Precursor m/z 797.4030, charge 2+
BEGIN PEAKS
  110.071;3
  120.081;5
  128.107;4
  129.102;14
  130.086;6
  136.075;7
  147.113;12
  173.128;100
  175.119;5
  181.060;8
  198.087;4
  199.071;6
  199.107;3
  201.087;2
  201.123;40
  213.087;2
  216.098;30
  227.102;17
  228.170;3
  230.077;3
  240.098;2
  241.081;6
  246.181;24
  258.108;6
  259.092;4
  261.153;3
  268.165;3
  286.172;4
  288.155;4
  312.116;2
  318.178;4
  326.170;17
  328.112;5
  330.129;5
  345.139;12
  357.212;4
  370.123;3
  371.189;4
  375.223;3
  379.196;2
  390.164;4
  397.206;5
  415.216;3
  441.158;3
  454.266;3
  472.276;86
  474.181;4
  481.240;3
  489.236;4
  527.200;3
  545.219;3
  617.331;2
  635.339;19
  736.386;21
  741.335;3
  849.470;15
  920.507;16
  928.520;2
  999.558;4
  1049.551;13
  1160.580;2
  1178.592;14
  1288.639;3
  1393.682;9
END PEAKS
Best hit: TVSQEEALTYPEVK - 99%
Modified residues: none | Chemical formula: C70H112N16O26 | Calculated monoisotopic mass: 1592.7934 Da | Observed mass: 1592.791 Da | Specificity: one end was not made by the enzyme
Explained peaks: 129.10 y1-H2O | 130.09 y1-NH3 | 136.08 Imm-Y | 147.11 y1 | 173.13 a2 | 198.09 internal SQ-H2O | 199.11 internal PE-CO | 201.09 internal EA | 201.12 b2 | 216.10 internal SQ | 227.10 internal PE | 228.17 y2-H2O | 240.10 internal QE-H2O | 241.08 internal EE-H2O | 246.18 y2 | 258.11 internal QE | 259.09 internal EE | 288.16 b3 | 312.12 internal EEA-H2O | 326.17 internal PEV | 330.13 internal EEA | 345.14 internal SQE | 357.21 y3-H2O | 375.22 y3 | 390.16 internal YPE | 415.22 internal EALT | 454.27 y4-H2O | 472.28 y4 | 474.18 internal SQEE | 489.24 internal YPEV | 617.33 y5-H2O | 635.34 y5 | 736.39 y6 | 849.47 y7 | 920.51 y8 | 1049.55 y9 | 1160.58 y10-H2O | 1178.59 y10 | 1288.64 y11-H2O | 1393.68 y12

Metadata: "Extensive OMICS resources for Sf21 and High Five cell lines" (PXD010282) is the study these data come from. The study's record names Spodoptera frugiperda and Trichoplusia ni. Conditions of this sample: strain: Sf21; material: cells; extract: tryptic peptides, high pH reversed-phase prefractionated; method: MaxQuant Andromeda peak list, HCD FTMS. The peptides result from digestion with trypsin. Processing: isotope clusters collapsed and converted to charge 1; other peaks left as measured.